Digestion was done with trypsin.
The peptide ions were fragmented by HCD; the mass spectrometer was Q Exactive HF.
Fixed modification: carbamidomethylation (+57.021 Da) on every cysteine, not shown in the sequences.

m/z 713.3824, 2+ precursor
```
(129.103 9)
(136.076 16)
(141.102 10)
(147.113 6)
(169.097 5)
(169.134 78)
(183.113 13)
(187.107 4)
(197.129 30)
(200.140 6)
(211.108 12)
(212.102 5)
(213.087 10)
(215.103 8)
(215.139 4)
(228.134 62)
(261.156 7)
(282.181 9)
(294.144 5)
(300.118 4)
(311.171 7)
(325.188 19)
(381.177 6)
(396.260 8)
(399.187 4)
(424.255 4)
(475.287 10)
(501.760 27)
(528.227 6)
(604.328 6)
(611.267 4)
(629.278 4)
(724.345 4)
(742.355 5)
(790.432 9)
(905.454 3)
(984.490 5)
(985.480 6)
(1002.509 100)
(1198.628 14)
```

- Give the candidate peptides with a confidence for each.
  1. LNPVPDSVETLNK: very strong

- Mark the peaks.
  129.103 -> y1-H2O | 147.113 -> y1 | 169.097 -> int(SV-H2O) | 169.134 -> int(PV-CO) | 187.107 -> int(SV) | 197.129 -> int(PV) | 200.140 -> a2 | 211.108 -> b2-NH3 | 212.102 -> int(NP) | 213.087 -> int(PD) | 215.139 -> int(TL) | 228.134 -> b2 | 261.156 -> y2 | 300.118 -> int(PDS) | 311.171 -> int(NPV) | 325.188 -> b3 | 396.260 -> a4 | 399.187 -> int(VPDS) | 424.255 -> b4 | 475.287 -> y4 | 501.760 -> y9++ | 528.227 -> int(PDSVE) | 604.328 -> y5 | 629.278 -> int(PDSVET) | 790.432 -> y7 | 905.454 -> y8 | 984.490 -> y9-H2O | 985.480 -> y9-NH3 | 1002.509 -> y9 | 1198.628 -> y11